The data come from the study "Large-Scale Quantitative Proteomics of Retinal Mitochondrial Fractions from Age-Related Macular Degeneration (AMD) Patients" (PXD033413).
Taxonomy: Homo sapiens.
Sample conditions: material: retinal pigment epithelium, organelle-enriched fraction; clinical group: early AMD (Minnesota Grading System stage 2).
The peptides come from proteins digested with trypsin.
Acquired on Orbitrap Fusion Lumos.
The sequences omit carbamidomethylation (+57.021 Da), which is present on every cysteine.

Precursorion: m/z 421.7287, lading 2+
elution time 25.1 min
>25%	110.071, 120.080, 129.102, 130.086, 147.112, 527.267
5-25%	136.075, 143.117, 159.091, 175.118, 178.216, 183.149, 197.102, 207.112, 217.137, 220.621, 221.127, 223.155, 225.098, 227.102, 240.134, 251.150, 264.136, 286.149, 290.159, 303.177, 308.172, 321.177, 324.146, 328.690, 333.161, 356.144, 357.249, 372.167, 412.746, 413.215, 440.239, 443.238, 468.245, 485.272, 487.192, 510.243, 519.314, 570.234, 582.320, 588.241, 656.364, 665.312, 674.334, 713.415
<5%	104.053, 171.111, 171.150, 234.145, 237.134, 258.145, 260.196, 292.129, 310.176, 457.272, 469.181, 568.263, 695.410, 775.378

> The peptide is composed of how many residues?
7 residues long.

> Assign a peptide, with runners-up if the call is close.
{"WHVVSSK": "secure"}

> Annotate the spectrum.
110.071: imm H, 129.102: y1-H2O, 130.086: y1-NH3, 147.112: y1, 159.091: imm W, 234.145: y2, 321.177: y3, 324.146: b2, 328.690: y6(2+), 413.215: parent-NH3(2+), 519.314: y5

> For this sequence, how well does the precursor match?
m/z calculated: 421.7296. Resulting error: -2.1 ppm.

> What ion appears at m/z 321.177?
m/z 321.177 is labelled y3, which refers to the last 3 residues (SSK), charge 1+.

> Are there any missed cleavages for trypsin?
Missed cleavages: none.

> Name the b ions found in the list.
b2.